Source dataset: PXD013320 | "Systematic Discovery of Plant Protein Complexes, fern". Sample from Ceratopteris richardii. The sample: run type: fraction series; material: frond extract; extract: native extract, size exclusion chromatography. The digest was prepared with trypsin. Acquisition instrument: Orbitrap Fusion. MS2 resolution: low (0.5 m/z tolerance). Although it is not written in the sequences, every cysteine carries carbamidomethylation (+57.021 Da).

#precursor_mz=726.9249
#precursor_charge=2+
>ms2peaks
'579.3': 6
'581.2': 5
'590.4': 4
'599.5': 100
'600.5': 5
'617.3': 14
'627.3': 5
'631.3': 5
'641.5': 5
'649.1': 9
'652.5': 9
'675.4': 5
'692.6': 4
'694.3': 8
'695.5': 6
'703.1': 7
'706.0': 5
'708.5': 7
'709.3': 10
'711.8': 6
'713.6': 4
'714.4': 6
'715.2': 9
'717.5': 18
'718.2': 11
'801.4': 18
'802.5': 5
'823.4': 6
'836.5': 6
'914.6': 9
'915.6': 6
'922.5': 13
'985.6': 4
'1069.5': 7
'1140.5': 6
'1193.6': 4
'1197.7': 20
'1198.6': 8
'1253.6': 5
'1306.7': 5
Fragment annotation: 617.3: y6, 801.4: y8 +AI, 914.6: y9 +I, 985.6: y10 +A, 1197.7: y12 +PD, 599.5: y12^2, 649.1: y13^2 +V, 652.5: b7, 836.5: b9 +AI, 1193.6: b13, 1306.7: b14 +I, 802.5: y8 isotope, 915.6: y9 isotope, 1198.6: y12 isotope
Suggested sequence: VGVPDAIAISQAAIK
Match probability: 0.99
Lower-ranked matches: none
Elemental formula: C65H113N17O20
Matched intensity: 55%
Organism: Ceratopteris richardii
Precursor neutral mass: 1451.835 Da
Order not shown by the fragments: V1-G2, P4-D5, A8-I9, S10-A13